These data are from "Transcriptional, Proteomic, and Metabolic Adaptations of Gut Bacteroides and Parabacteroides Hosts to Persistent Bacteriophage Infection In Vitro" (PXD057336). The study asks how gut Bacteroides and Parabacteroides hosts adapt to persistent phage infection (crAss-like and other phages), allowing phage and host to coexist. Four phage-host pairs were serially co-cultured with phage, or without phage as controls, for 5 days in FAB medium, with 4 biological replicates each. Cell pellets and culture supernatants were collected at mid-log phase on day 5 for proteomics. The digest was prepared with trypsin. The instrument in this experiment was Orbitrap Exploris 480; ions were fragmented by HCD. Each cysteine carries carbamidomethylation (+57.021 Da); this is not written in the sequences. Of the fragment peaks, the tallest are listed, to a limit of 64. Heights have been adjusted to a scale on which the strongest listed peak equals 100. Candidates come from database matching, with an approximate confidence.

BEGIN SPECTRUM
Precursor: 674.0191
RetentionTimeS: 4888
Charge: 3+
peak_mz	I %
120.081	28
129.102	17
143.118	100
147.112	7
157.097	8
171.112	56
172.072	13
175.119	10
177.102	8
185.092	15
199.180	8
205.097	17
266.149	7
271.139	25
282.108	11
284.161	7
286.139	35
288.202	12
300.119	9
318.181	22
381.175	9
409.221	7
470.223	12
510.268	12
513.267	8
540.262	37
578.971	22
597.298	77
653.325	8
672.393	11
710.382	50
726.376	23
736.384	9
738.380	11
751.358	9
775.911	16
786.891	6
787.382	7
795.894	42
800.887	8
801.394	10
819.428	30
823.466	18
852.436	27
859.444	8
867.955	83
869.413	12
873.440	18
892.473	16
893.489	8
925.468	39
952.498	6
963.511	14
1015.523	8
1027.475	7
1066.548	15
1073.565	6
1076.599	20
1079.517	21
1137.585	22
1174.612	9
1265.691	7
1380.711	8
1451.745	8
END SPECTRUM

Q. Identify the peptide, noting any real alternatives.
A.
* AVDPSVADKANELISTYAR: high

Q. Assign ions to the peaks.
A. {"143.118": "a2", "157.097": "internal PS-CO", "171.112": "b2", "175.119": "y1", "185.092": "internal PS", "266.149": "internal PSV-H2O", "282.108": "internal DPS-H2O", "284.161": "internal PSV", "286.139": "b3", "300.119": "internal DPS", "409.221": "y3", "470.223": "b5", "510.268": "y4", "578.971": "y16+++", "597.298": "y5", "710.382": "y6", "726.376": "y13++", "775.911": "y14++", "819.428": "y15++", "823.466": "y7", "859.444": "y16-NH3++", "867.955": "y16++", "925.468": "y17++", "1066.548": "y9", "1137.585": "y10", "1265.691": "y11", "1380.711": "y12", "1451.745": "y13"}